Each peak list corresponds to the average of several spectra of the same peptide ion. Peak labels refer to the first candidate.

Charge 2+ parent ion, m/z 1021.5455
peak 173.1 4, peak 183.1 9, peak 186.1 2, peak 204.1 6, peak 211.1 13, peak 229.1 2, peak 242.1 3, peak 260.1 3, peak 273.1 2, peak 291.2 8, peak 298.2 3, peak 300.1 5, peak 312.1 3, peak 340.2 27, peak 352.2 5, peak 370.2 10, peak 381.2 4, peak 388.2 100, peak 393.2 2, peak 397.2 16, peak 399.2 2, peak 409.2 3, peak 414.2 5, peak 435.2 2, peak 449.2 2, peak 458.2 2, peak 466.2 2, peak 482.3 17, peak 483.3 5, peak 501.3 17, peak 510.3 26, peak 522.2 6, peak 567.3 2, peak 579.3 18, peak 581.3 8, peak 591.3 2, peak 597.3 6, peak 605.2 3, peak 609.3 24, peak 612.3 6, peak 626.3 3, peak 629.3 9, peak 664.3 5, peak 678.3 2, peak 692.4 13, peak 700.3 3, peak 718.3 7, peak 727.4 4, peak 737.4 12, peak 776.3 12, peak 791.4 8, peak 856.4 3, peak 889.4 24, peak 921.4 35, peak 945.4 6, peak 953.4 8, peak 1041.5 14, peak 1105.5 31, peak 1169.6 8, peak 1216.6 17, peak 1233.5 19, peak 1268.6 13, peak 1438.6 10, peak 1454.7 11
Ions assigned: 204.1 [y2 +GK]; 291.2 [y3 +S]; 388.2 [y4 +P]; 501.3 [y5 +L]; 629.3 [y6 +Q]; 776.3 [y7 +M[+15.9949]]; 889.4 [y8 +L]; 1105.5 [y10 +SE]; 1233.5 [y11 +Q]; 921.4 [y17²⁺]; 298.2 [b3 +SIP]; 597.3 [b6 +LEG]; 186.1 [y2-H2O]; 273.1 [y3-H2O]; 370.2 [y4-H2O]; 612.3 [y6-NH3]; 1216.6 [y11-NH3]; 183.1 [b2-H2O]; 393.2 [b4-H2O]; 522.2 [b5-H2O]; 579.3 [b6-H2O]; 692.4 [b7-H2O]; 791.4 [b8-H2O]; 173.1 [a2]
ID: SIPLEGLVQSELM[+15.9949]QLPSGK - 0.99
Mods: oxidation on M13 | Chemical formula: C89H152N22O30S | Monoisotopic mass: 2041.0765 Da | Bond coverage: 12 of 18 | Protein match: Phenylalanine--tRNA ligase alpha subunit (Farsa, Q505J8) | Position in protein: 83-101 | Taxon: Rattus norvegicus

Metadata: The sample analysed here came from Rattus norvegicus. The technique used to fragment the peptides was CID. Fragment masses are of low resolution, good to about 0.5 m/z.